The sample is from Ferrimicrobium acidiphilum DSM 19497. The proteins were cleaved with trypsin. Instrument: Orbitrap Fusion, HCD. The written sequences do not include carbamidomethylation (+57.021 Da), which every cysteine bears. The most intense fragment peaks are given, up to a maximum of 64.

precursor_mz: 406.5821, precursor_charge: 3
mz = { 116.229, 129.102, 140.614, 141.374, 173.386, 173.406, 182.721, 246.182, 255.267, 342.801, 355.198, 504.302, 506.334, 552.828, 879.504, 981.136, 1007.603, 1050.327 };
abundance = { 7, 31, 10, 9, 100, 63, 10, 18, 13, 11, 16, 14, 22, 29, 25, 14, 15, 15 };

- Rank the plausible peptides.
  LPKELMLFVK
Certainty: 0.99
Alternative assignments: none found

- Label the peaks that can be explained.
  y1-H2O 129.102, y2 246.182, internal-PKE 355.198, y8^2+ 504.302, y4 506.334, y9^2+ 552.828, y7 879.504, y8 1007.603

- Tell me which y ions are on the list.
  y2, y4, y7, y8 and y9.

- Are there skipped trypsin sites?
  Cleavage did not occur after K3; the total is 1.

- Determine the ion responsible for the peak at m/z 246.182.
  m/z 246.182 is labelled y2, which refers to the last 2 residues (VK), charge 1+.